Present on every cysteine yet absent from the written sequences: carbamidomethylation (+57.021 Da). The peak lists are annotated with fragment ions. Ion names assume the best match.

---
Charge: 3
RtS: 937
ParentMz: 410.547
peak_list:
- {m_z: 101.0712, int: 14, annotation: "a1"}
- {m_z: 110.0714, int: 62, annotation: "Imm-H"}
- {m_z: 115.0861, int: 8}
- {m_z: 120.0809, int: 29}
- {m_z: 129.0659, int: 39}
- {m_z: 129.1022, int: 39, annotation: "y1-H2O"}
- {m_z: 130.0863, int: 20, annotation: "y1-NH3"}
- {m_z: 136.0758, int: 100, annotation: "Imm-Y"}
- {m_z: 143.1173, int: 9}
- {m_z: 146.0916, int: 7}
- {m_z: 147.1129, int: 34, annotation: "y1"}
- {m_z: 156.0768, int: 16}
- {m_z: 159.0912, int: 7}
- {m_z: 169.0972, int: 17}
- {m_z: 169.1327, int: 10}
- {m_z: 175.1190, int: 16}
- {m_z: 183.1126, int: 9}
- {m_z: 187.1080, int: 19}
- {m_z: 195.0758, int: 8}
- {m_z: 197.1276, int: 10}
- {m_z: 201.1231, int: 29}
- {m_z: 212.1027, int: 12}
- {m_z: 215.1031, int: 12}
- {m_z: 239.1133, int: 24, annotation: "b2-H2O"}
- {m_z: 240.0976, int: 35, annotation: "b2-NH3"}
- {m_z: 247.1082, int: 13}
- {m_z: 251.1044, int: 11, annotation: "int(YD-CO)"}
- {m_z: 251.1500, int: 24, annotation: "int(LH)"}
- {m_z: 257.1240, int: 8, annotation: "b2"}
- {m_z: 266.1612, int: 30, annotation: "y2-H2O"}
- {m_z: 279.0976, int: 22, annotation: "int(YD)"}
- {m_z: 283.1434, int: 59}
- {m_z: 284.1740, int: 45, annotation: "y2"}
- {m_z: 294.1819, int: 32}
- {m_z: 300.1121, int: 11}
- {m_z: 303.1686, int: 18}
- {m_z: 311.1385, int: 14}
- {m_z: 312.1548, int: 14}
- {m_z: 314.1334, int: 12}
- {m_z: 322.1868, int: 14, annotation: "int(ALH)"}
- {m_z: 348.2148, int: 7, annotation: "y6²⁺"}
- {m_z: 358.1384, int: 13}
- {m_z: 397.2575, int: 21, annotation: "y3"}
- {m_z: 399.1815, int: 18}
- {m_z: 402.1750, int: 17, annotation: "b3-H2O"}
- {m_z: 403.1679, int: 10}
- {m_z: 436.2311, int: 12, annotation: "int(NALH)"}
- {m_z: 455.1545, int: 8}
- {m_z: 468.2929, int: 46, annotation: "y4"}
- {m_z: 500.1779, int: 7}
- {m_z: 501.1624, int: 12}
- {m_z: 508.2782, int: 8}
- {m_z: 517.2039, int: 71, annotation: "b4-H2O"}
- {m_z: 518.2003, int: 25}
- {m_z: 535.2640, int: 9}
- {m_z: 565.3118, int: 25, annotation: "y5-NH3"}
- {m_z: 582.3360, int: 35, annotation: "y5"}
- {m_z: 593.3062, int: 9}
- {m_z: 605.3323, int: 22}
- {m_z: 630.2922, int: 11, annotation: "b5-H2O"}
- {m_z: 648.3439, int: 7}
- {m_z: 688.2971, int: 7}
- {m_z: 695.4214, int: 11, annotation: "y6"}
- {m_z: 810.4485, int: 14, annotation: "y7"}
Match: QQYDLNALHK (almost certain, 99%)
Mods: none | Molecular formula: C54H84N16O17 | Share of listed intensity explained: 56% | Cleavages seen: 8 of 9 | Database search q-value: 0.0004 | Cleavage: one end was not made by the enzyme | Residues whose order the peaks leave open: none

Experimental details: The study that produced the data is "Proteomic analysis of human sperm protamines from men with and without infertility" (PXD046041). The specimen is from Homo sapiens. The sample: material: sperm; extract: acid-extracted protamines, gel bands of protamine 1 and 2. Protease used: trypsin. For these measurements the instrument was Orbitrap Fusion Lumos.